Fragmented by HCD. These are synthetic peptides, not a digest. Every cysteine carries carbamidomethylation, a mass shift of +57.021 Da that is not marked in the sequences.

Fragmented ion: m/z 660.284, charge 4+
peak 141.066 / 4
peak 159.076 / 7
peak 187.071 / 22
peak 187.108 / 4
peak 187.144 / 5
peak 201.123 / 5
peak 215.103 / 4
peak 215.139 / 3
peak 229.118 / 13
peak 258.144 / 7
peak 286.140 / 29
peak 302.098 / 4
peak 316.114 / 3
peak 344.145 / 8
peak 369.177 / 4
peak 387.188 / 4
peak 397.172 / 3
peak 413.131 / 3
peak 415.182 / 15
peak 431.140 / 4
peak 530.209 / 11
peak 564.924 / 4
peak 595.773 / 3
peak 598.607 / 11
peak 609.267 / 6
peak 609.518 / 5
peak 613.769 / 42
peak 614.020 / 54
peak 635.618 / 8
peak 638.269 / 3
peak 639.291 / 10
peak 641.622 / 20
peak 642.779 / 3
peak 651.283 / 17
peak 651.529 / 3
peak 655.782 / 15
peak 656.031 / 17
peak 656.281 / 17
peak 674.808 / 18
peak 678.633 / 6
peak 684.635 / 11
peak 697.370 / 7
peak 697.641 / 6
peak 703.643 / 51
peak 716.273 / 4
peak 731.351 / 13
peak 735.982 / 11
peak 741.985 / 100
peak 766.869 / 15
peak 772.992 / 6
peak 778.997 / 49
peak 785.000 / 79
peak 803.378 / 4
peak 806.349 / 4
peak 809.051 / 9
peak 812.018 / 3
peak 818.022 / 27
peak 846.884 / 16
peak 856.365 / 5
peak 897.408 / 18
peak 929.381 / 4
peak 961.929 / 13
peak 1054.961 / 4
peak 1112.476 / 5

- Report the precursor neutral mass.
  M = (m/z − 1.00728) × 4 = 2637.107 Da.

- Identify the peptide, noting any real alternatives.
  ADVEDGEETCALASHSGSSGSKSGGDK [99%]

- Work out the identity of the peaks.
  595.773  y13++
639.291  y14++
674.808  y15++
731.351  y16++
766.869  y17++
846.884  y18++
564.924  y18+++
897.408  y19++
598.607  y19+++
961.929  y20++
641.622  y20+++
684.635  y21+++
1054.961  y22++
703.643  y22+++
1112.476  y23++
741.985  y23+++
785.000  y24+++
818.022  y25+++
613.769  y25++++
856.365  y26+++
187.071  b2
286.140  b3
415.182  b4
530.209  b5
716.273  b7
397.172  b4-H2O
159.076  a2
258.144  a3
387.188  a4
655.782  precursor-H2O++++
656.031  precursor-NH3++++
187.108  internal DV-CO
201.123  internal VE-CO
215.103  internal DV
229.118  internal VE
302.098  internal EDG
316.114  internal GEE
344.145  internal DVE
431.140  internal EDGE
614.020  y25++++ iso1
656.281  precursor-NH3++++ iso1